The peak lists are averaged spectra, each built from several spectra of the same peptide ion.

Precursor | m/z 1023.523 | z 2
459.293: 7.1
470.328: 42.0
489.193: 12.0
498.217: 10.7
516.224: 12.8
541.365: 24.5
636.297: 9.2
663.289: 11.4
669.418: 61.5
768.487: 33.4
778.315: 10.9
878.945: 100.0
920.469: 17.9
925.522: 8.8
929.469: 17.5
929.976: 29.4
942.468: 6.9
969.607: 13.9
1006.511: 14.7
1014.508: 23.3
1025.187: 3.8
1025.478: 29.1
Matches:
#1 STTPEFDDNASLVGAAPLLK (0.90)
Modified residues: none
Molecular formula: C90H144N22O32
Theoretical neutral mass: 2045.0317 Da
Explained intensity: 81%
Bond coverage: 9 of 19
Order taken from the database: S1-T2, P4-E5, D8-L12, G14-A15, P17-K20
Assigned peaks:
470.328	y(4)
489.193	int(PEFD)
498.217	b(5)-H2O
516.224	b(5)
541.365	y(5)
663.289	b(6)
669.418	y(7)
768.487	y(8)
778.315	b(7)
878.945	y(17) 2+
920.469	y(18)-H2O 2+
929.469	y(18) 2+
929.976	y(18) 2+ iso1
1014.508	p-H2O 2+

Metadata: organism=Zea mays. Fragment ions were generated by CID.